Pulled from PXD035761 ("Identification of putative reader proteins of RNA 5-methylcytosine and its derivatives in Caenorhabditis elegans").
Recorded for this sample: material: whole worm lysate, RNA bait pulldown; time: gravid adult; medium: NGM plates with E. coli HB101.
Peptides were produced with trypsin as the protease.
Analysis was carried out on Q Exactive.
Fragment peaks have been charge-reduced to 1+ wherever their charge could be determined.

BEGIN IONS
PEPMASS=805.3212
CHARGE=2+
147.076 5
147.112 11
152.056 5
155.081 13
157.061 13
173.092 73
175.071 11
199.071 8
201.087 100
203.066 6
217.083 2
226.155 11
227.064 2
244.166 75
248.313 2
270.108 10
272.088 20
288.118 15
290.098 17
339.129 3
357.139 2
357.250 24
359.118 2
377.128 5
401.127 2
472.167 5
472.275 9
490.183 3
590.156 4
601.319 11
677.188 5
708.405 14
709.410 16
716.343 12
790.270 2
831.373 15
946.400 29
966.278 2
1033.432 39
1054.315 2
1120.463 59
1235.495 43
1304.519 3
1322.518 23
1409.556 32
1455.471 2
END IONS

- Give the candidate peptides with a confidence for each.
  1) AESSDSSDDDEDLPK | 99%

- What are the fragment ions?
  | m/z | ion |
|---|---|
| 147.076 | internal-SS-CO |
| 147.112 | y(1) |
| 157.061 | internal-SS-H2O |
| 173.092 | a(2) |
| 175.071 | internal-SS |
| 199.071 | internal-ES-H2O |
| 201.087 | b(2) |
| 203.066 | internal-SD |
| 217.083 | internal-ES |
| 226.155 | y(2)-H2O |
| 244.166 | y(2) |
| 270.108 | b(3)-H2O |
| 272.088 | internal-SSD-H2O |
| 288.118 | b(3) |
| 290.098 | internal-SSD |
| 357.139 | b(4)-H2O |
| 357.250 | y(3) |
| 377.128 | internal-SSDS |
| 472.167 | b(5)-H2O |
| 472.275 | y(4) |
| 490.183 | b(5) |
| 601.319 | y(5) |
| 716.343 | y(6) |
| 831.373 | y(7) |
| 946.400 | y(8) |
| 1033.432 | y(9) |
| 1120.463 | y(10) |
| 1235.495 | y(11) |
| 1304.519 | y(12)-H2O |
| 1322.518 | y(12) |
| 1409.556 | y(13) |

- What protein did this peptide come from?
  Nucleolar protein dao-5 (dao-5, Q9XVS4), residues 830 to 844.

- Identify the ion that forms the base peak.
  Identity of m/z 201.087: b(2) - the first 2 residues (AE), charge 1+.

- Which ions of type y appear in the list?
  y1, y2, y3, y4, y5, y6, y7, y8, y9, y10, y11, y12 and y13.

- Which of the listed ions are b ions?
  b2, b3 and b5.